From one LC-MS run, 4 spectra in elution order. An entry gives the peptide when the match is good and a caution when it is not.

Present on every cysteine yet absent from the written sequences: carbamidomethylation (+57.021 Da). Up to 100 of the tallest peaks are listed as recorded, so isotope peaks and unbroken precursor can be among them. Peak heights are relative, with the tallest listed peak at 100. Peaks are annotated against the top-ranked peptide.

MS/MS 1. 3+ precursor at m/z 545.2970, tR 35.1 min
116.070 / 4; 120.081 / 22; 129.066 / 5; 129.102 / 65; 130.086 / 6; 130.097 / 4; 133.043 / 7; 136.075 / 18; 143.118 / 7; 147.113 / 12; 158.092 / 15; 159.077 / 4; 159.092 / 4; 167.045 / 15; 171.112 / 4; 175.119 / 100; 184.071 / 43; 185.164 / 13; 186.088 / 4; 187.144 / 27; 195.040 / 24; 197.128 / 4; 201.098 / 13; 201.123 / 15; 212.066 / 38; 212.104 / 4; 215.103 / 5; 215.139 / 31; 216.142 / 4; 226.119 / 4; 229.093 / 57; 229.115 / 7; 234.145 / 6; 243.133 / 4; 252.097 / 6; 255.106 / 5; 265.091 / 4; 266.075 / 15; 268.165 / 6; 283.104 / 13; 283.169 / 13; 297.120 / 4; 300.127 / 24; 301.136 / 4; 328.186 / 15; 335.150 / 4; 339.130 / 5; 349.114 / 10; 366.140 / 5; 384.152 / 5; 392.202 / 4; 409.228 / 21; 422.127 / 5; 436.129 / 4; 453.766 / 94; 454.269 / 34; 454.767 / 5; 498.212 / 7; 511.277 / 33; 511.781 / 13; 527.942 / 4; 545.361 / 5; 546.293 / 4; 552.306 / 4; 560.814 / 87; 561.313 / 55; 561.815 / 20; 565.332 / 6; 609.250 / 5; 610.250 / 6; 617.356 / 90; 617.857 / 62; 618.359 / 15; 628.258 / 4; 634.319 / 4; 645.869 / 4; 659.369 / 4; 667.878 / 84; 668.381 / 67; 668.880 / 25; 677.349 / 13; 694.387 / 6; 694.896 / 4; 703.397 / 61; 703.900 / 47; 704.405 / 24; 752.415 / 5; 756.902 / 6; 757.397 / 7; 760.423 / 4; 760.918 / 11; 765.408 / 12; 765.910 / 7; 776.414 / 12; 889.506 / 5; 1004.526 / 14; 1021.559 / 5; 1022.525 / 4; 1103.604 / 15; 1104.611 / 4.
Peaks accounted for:
175.119	y1+ +R
409.228	y3+ +PH
565.332	y4+ +R
283.169	y4++
453.766	y7++ +LVE
1021.559	y8+ +D
511.277	y8++
560.814	y9++ +V
617.356	y10++ +I
667.878	y11++ +T
703.397	y12++ +A
760.423	y13++ +N
229.093	b2+ +NN
300.127	b3+ +A
158.092	y1-NH3+
392.202	y3-NH3+
677.349	y5-NH3+
776.414	y6-NH3+
889.506	y7-NH3+
1004.526	y8-NH3+
1103.604	y9-NH3+
552.306	y9-NH3++
659.369	y11-NH3++
694.387	y12-H2O++
212.066	b2-NH3+
283.104	b3-NH3+
384.152	b4-NH3+
201.098	a2+
186.088	int NA
187.144	int TI-CO
197.128	int TI-H2O
215.103	int VD
215.139	int TI
328.186	int IVD
216.142	int TI isotope
454.269	y7++ isotope
454.767	y7++ 2nd isotope
511.781	y8++ isotope
561.313	y9++ isotope
561.815	y9++ 2nd isotope
617.857	y10++ isotope
618.359	y10++ 2nd isotope
668.381	y11++ isotope
668.880	y11++ 2nd isotope
703.900	y12++ isotope
704.405	y12++ 2nd isotope
1104.611	y9-NH3+ isotope
Putative peptide: NNATIVDLVERPHR
ID confidence: firm, 99%
Molecular formula: C69H116N24O22
Calculated mass: 1632.8696 Da
Explained intensity: 73%
Residues whose order the peaks leave open: L8-E10, P12-H13

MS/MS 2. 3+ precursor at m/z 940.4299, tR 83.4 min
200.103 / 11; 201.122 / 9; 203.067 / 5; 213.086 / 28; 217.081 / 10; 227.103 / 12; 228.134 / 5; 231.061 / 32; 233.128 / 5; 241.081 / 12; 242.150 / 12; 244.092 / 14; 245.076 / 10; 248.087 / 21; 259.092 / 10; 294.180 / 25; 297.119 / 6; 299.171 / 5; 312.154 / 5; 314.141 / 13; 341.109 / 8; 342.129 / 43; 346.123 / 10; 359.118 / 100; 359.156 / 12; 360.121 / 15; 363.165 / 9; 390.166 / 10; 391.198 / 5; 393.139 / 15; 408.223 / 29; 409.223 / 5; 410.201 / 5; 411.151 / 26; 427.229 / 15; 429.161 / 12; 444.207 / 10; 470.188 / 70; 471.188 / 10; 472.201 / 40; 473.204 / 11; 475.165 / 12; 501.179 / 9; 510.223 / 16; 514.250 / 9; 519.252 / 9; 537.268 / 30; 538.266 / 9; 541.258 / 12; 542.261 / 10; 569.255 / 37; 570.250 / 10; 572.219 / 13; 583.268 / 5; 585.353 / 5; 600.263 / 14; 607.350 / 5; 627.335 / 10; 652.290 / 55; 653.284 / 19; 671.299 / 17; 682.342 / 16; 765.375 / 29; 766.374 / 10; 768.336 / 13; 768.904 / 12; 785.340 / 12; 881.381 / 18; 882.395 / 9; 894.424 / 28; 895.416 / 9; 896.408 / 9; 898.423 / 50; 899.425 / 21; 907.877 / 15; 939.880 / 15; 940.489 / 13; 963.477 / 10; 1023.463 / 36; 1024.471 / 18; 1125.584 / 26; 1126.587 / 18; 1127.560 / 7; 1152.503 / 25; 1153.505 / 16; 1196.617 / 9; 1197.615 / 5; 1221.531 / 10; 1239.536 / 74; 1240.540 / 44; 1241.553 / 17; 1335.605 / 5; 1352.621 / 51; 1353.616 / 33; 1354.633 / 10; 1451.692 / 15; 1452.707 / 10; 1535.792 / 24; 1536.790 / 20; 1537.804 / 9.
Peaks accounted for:
294.180	y2+ +FK
408.223	y3+ +N
537.268	y4+ +E
652.290	y5+ +D
765.375	y6+ +I
894.424	y7+ +E
1023.463	y8+ +E
1152.503	y9+ +E
1352.621	y11+ +LS
1451.692	y12+ +V
231.061	b2+ +DD
359.118	b3+ +Q
472.201	b4+ +I
600.263	b5+ +Q
671.299	b6+ +A
785.340	b7+ +N
898.423	b8+ +L
1239.536	b11+ +PDE
391.198	y3-NH3+
519.252	y4-H2O+
1335.605	y11-NH3+
341.109	b3-H2O+
653.284	b6-H2O+
1221.531	b11-H2O+
203.067	a2+
444.207	a4+
200.103	int QA
201.122	int LS
213.086	int PD
217.081	int SE
228.134	int NL
241.081	int EE-H2O
242.150	int QI
244.092	int DQ
245.076	int DE
259.092	int EE
299.171	int ANL
342.129	int PDE
346.123	int SEE
427.229	int IQAN
470.188	int PDEQ
475.165	int SEEE
569.255	int PDEQV
682.342	int PDEQVL
360.121	b3+ isotope
409.223	y3+ isotope
471.188	int PDEQ isotope
473.204	b4+ isotope
538.266	y4+ isotope
766.374	y6+ isotope
899.425	b8+ isotope
1024.471	y8+ isotope
1153.505	y9+ isotope
1240.540	b11+ isotope
1241.553	b11+ 2nd isotope
1353.616	y11+ isotope
1452.707	y12+ isotope
Putative peptide: DDQIQANLPDEQVLSEEEIDENFK via the M+1 peak
ID confidence: fair, 65%
Lower-ranked matches: DDQIQANLPDEQ(+0.98)VLSEEEIDENFK (speculative, 20%)

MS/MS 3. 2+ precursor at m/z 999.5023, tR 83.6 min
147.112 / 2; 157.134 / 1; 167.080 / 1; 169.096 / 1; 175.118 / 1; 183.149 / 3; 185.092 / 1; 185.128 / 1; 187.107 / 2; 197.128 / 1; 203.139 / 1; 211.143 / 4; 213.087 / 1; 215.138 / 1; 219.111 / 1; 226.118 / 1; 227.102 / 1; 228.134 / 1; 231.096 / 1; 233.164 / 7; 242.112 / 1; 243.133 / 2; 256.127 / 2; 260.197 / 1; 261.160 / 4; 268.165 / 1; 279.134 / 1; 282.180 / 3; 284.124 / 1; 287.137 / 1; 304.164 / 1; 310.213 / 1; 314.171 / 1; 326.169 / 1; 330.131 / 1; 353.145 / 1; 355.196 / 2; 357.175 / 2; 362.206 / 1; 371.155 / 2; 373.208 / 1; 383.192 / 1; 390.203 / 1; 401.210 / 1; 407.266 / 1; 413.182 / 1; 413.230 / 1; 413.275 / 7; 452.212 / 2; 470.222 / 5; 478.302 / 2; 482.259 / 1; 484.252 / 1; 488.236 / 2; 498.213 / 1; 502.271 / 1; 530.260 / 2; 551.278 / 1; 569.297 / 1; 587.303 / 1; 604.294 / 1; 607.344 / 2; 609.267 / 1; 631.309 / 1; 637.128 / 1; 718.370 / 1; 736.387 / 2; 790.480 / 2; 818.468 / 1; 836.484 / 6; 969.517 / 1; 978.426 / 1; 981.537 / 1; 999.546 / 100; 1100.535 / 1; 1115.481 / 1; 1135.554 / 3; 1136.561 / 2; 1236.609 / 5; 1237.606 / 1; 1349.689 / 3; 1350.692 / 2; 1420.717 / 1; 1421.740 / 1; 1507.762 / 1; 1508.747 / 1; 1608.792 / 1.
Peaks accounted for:
147.112	y1+ +K
260.197	y2+ +L
407.266	y3+ +F
478.302	y4+ +A
607.344	y5+ +E
736.387	y6+ +E
1135.554	y10+
1236.609	y11+ +T
1349.689	y12+ +L
1420.717	y13+ +A
1507.762	y14+ +S
1608.792	y15+ +T
261.160	b2+ +FL
390.203	b3+ +E
718.370	y6-H2O+
631.309	b6-H2O+
233.164	a2+
362.206	a3+
330.131	int EEA
373.208	int TSAL
1136.561	y10+ isotope
1237.606	y11+ isotope
1350.692	y12+ isotope
Putative peptide: FLETSALTGENVEEAFLK
ID confidence: firm, 99%
Molecular formula: C90H140N20O31
Calculated mass: 1996.9993 Da
Explained intensity: 19%
Residues whose order the peaks leave open: F1-L2, G9-V12

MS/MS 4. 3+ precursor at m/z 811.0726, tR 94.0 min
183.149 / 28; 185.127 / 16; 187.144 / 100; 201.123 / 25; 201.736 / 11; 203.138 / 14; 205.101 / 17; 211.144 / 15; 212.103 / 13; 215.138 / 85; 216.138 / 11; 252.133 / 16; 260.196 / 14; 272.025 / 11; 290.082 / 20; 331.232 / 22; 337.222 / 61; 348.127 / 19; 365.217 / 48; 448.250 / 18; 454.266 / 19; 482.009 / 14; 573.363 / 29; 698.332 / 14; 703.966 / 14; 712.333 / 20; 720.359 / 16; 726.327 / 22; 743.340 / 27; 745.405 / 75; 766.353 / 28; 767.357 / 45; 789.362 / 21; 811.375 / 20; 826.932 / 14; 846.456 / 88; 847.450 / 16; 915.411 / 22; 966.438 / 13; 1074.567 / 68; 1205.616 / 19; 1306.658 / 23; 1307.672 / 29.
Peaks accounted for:
260.196	y2+ +LK
331.232	y3+ +A
573.363	y5+ +LE
745.405	y7+ +GD
846.456	y8+ +T
1074.567	y10+ +DL
1205.616	y11+ +M
1306.658	y12+ +T
215.138	b2+ +TL
915.411	b9+
826.932	y16-H2O++
743.340	b7-H2O+
187.144	a2+
183.149	int PI-CO
185.127	int AL
211.144	int PI
252.133	int PGP
290.082	int CE
365.217	int PGPI
1307.672	y12+ isotope
Putative peptide: TLVCESAPGPITMDLTGDLEALK
ID confidence: good, 90%
Molecular formula: C104H175N25O37S2
Calculated mass: 2430.2022 Da
Explained intensity: 62%
Residues whose order the peaks leave open: T1-L2, V3-G9, P10-I11, D14-L15, G17-D18, L19-E20, L22-K23

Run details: The analysed material came from Homo sapiens. Recorded for this sample: clinical group: rheumatoid arthritis; material: CD14+ monocytes; treatment: tocilizumab; time: 4 months; method: LC-MS/MS Q Exactive. Fragmented by HCD.